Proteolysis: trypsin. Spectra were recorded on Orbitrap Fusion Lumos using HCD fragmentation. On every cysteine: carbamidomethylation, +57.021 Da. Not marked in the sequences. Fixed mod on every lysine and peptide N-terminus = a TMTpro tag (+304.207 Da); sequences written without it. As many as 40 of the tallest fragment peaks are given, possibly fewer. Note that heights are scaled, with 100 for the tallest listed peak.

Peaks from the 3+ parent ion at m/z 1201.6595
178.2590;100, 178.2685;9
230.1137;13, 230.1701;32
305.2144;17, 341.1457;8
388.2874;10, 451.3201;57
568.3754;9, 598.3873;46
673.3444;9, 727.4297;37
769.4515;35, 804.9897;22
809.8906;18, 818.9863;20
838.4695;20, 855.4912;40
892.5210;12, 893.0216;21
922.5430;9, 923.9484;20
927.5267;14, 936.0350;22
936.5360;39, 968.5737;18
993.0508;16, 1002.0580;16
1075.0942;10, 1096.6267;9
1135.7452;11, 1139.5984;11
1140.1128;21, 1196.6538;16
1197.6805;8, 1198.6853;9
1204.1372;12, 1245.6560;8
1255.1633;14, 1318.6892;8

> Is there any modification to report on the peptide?
No, there is none to report.

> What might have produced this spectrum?
KRIEGGSSNVFSMFEQTQIQEFK, probability 99%

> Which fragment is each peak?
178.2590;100 ?, 178.2685;9 ?
230.1137;13 int QT, 230.1701;32 ?
305.2144;17 cleaved tag, 341.1457;8 ?
388.2874;10 ?, 451.3201;57 y1
568.3754;9 b4 2+, 598.3873;46 y2
673.3444;9 ?, 727.4297;37 y3
769.4515;35 b9 2+, 804.9897;22 ?
809.8906;18 ?, 818.9863;20 b10 2+
838.4695;20 y4-NH3, 855.4912;40 y4
892.5210;12 b11 2+, 893.0216;21 b11 2+ M+1
922.5430;9 ?, 923.9484;20 ?
927.5267;14 b12-NH3 2+, 936.0350;22 b12 2+
936.5360;39 b12 2+ M+1, 968.5737;18 y5
993.0508;16 b13-NH3 2+, 1002.0580;16 ?
1075.0942;10 b14 2+, 1096.6267;9 y6
1135.7452;11 b4, 1139.5984;11 ?
1140.1128;21 ?, 1196.6538;16 ?
1197.6805;8 y7, 1198.6853;9 y7 M+1
1204.1372;12 ?, 1245.6560;8 b17-NH3 2+
1255.1633;14 ?, 1318.6892;8 ?

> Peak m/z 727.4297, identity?
The peak at m/z 727.4297 is the ion y3, which here means the last 3 residues (EFK), charge 1+.